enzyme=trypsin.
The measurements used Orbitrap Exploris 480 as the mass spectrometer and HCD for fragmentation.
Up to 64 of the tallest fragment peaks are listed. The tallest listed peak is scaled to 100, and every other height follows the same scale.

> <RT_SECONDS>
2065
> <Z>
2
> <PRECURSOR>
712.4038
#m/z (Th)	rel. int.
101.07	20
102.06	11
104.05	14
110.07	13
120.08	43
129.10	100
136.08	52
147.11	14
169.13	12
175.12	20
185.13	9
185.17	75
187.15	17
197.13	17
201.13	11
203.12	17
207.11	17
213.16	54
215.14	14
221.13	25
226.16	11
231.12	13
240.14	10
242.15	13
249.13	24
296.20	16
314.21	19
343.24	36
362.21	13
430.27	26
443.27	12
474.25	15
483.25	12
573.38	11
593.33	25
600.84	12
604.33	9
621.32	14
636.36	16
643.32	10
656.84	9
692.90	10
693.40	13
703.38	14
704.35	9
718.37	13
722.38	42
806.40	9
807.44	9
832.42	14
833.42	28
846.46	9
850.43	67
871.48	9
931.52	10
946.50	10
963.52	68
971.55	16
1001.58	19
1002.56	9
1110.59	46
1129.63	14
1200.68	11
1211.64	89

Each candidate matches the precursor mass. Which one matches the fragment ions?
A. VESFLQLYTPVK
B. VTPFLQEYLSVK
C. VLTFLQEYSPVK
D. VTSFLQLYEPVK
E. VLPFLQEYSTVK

The answer is VLTFLQEYSPVK, option C. b and y ions that find a matching peak: 3 for A, 2 for B, 11 for C, 3 for D and 3 for E.

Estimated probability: 99%
Interpreted peaks: 147.11 is y1, 343.24 is y3, 430.27 is y4, 593.33 is y5, 722.38 is y6, 850.43 is y7, 963.52 is y8, 1110.59 is y9, 1211.64 is y10, 213.16 is b2, 314.21 is b3, 129.10 is y1-H2O, 832.42 is y7-H2O, 833.42 is y7-NH3, 946.50 is y8-NH3, 296.20 is b3-H2O, 443.27 is b4-H2O, 185.17 is a2, 169.13 is internal PV-CO, 187.15 is internal LT-CO, 197.13 is internal PV, 215.14 is internal LT, 221.13 is internal TF-CO, 242.15 is internal LQ, 249.13 is internal TF, 362.21 is internal LTF, 101.07 is imm Q, 102.06 is imm E, 120.08 is imm F, 136.08 is imm Y
Looks chimeric with: MVDTPVYLNAQDILAAQAEIDAKAKR, 4+, precursor 711.88. Ions: 175.12 is y1, 231.12 is b2, 573.38 is y5, 643.32 is b6, 1001.58 is y9, 1129.63 is y10, 1200.68 is y11